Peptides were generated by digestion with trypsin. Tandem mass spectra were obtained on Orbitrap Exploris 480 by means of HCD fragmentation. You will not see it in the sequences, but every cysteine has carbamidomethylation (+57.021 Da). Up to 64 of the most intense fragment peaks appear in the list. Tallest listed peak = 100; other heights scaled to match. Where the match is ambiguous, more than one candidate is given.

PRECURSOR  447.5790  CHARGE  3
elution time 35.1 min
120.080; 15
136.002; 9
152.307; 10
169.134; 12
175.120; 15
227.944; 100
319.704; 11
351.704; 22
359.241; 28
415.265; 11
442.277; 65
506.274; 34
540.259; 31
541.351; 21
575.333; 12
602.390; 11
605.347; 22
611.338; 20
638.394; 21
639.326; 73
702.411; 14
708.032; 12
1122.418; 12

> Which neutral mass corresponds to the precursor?
1339.715 Da [(m/z − 1.00728) × 3].

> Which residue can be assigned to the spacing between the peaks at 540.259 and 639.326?
Subtraction gives 99.067, which matches the residue mass of valine (V) (99.068).

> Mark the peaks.
175.120 → y1
319.704 → y6-CH4SO²⁺
351.704 → y6²⁺
359.241 → y3
442.277 → y4-CH4SO
506.274 → y4
540.259 → b5
541.351 → y5-CH4SO
575.333 → b6-CH4SO
605.347 → y5
611.338 → a6
639.326 → b6
702.411 → y6

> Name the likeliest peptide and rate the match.
- M(ox)VHVGVPVM(ox)AIR (99%)